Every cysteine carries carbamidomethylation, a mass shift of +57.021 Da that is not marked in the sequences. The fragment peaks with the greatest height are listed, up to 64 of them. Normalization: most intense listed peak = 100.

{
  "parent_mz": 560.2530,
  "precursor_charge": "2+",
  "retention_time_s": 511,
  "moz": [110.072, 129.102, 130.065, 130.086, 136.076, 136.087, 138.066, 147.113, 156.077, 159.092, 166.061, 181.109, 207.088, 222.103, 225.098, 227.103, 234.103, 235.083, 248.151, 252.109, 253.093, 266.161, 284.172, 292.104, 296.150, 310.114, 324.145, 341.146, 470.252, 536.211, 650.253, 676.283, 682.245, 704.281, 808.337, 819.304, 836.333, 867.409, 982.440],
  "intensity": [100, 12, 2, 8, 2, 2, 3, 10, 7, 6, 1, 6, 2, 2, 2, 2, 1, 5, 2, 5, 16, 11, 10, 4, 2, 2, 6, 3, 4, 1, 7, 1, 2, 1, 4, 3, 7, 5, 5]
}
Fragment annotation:
- imm H, 110.072
- y1-H2O, 129.102
- y1-NH3, 130.086
- y1, 147.113
- imm W, 159.092
- a2, 225.098
- int(PE), 227.103
- b2-H2O, 235.083
- b2, 253.093
- y2-H2O, 266.161
- y2, 284.172
- b3-H2O, 292.104
- int(WH-CO), 296.150
- b3, 310.114
- int(WH), 324.145
- int(PEN), 341.146
- y3, 470.252
- b5, 536.211
- b6, 650.253
- a7, 808.337
- b7-NH3, 819.304
- b7, 836.333
- y7, 867.409
- y8, 982.440
Possible identities:
  HN(+0.98)GPENWHK	99%
Mods: deamidation on N2; Molecular formula: C49H66N16O15; Error: +1.9 ppm; Matched intensity: 86%; Backbone bonds with an ion: 7 of 8; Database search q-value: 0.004

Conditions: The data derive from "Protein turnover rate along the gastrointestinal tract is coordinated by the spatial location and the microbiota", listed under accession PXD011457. Origin (species): Mus musculus. Epithelial cells were lysed in boiling SDS buffer, digested with LysC by FASP and fractionated by SAX into pH fractions. Mucus samples were prepared by FASP with guanidinium chloride. Analysis was by nanoLC-MS/MS on a Q Exactive. Sample details: treatment: germ-free. Fragmented by HCD.